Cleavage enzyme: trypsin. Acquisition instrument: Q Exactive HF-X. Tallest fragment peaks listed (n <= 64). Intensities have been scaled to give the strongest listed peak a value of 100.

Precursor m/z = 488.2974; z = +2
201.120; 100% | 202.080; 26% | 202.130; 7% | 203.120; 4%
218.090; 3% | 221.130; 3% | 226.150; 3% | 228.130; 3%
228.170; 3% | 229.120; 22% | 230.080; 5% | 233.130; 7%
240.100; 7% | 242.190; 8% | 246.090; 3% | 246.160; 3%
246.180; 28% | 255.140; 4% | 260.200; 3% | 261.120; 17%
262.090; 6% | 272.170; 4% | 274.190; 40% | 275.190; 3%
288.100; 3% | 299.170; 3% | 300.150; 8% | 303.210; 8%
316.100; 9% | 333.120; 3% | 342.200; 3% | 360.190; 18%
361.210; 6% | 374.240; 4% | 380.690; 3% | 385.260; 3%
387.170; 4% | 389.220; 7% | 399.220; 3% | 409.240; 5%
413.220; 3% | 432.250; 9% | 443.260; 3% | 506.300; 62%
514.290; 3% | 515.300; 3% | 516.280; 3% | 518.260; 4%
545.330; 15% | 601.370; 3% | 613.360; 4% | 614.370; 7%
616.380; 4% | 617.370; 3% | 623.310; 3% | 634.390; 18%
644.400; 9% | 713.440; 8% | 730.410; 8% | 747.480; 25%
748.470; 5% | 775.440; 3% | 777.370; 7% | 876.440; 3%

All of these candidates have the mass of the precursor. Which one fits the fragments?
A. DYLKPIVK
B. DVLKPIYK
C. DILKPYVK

Answer C: DILKPYVK. Series b and y, matched ions: 2 for A, 0 for B and 9 for C.

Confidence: confident
Interpreted peaks: 201.120 (a2); 228.170 (y2-18); 229.120 (b2); 246.180 (y2); 261.120 (int(PY)); 342.200 (b3); 360.190 (int(PYV)); 374.240 (y6^2); 409.240 (y3); 506.300 (y4); 617.370 (y5-17); 634.390 (y5); 730.410 (b6); 747.480 (y6)